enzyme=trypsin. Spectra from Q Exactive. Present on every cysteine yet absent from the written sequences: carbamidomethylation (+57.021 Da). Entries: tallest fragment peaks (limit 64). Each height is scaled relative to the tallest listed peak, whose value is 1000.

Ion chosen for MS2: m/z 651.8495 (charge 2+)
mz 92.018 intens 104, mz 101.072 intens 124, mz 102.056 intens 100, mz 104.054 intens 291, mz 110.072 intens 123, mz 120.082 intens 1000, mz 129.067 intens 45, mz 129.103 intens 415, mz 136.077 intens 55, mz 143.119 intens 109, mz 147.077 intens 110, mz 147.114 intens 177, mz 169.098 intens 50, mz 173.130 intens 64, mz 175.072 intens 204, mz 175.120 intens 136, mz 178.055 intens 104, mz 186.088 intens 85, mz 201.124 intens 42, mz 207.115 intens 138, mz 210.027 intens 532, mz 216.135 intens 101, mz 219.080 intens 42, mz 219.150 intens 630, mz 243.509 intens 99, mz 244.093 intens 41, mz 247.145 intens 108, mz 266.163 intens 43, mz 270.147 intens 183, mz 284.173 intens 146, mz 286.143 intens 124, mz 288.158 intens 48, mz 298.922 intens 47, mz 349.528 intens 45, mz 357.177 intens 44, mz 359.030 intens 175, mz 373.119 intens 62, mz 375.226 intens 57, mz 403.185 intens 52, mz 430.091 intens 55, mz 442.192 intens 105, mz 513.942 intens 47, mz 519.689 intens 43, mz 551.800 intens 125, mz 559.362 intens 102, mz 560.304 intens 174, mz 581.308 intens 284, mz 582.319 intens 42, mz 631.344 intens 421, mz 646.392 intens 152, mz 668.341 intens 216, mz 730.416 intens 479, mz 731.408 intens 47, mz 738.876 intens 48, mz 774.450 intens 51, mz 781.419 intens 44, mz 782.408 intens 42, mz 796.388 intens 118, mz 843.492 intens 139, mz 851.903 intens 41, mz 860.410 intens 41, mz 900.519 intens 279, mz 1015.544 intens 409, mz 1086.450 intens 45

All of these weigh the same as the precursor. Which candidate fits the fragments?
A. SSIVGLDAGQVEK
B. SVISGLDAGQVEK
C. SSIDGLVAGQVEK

C: SSIDGLVAGQVEK.

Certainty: confident, 99%
Explained peaks:
101.072,immonium Q
102.056,immonium E
129.103,y1-H2O
147.077,a2
147.114,y1
175.072,b2
270.147,b3-H2O
286.143,internal IDG
288.158,b3
357.177,internal QVE
375.226,y3
403.185,b4
442.192,b5-H2O
560.304,y5
631.344,y6
730.416,y7
782.408,b9-H2O
843.492,y8
900.519,y9
1015.544,y10